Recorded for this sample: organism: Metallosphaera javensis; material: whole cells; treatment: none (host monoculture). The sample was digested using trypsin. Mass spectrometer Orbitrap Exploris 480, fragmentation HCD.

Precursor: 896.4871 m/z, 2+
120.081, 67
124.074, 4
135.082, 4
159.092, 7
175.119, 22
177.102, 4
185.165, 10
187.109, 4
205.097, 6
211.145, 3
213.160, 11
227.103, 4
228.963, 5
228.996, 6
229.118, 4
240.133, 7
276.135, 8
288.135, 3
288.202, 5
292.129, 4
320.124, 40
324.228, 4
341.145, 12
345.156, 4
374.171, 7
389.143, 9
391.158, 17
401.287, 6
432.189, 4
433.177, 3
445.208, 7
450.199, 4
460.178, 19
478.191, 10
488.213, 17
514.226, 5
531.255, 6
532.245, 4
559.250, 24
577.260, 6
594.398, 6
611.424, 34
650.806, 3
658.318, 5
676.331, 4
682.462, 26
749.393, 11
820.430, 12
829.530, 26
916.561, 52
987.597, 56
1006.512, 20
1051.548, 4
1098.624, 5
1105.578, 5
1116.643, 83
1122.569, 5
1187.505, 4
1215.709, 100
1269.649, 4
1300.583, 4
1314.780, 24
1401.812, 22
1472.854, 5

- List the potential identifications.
  N(+0.98)GFASVVEASFAPILIR
Probability: 0.99
Not ruled out: none close

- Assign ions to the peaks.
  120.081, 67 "Imm-F"
124.074, 4 "none"
135.082, 4 "none"
159.092, 7 "none"
175.119, 22 "y1"
177.102, 4 "internal GF-CO"
185.165, 10 "none"
187.109, 4 "internal SV"
205.097, 6 "internal GF"
211.145, 3 "internal PI"
213.160, 11 "none"
227.103, 4 "none"
228.963, 5 "none"
228.996, 6 "none"
229.118, 4 "internal VE"
240.133, 7 "none"
276.135, 8 "internal GFA"
288.135, 3 "none"
288.202, 5 "y2"
292.129, 4 "a3"
320.124, 40 "b3"
324.228, 4 "internal PIL"
341.145, 12 "none"
345.156, 4 "none"
374.171, 7 "none"
389.143, 9 "none"
391.158, 17 "b4"
401.287, 6 "y3"
432.189, 4 "none"
433.177, 3 "none"
445.208, 7 "none"
450.199, 4 "a5"
460.178, 19 "b5-H2O"
478.191, 10 "b5"
488.213, 17 "none"
514.226, 5 "none"
531.255, 6 "none"
532.245, 4 "none"
559.250, 24 "b6-H2O"
577.260, 6 "b6"
594.398, 6 "y5-NH3"
611.424, 34 "y5"
650.806, 3 "none"
658.318, 5 "b7-H2O"
676.331, 4 "b7"
682.462, 26 "y6"
749.393, 11 "none"
820.430, 12 "none"
829.530, 26 "y7"
916.561, 52 "y8"
987.597, 56 "y9"
1006.512, 20 "none"
1051.548, 4 "none"
1098.624, 5 "y10-H2O"
1105.578, 5 "none"
1116.643, 83 "y10"
1122.569, 5 "none"
1187.505, 4 "none"
1215.709, 100 "y11"
1269.649, 4 "none"
1300.583, 4 "none"
1314.780, 24 "y12"
1401.812, 22 "y13"
1472.854, 5 "y14"

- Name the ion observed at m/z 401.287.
  The peak at m/z 401.287 is the ion y3, which here means the last 3 residues (LIR), charge 1+.

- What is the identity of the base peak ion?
  The ion y11 accounts for m/z 1215.709: the last 11 residues (VEASFAPILIR), charge 1+.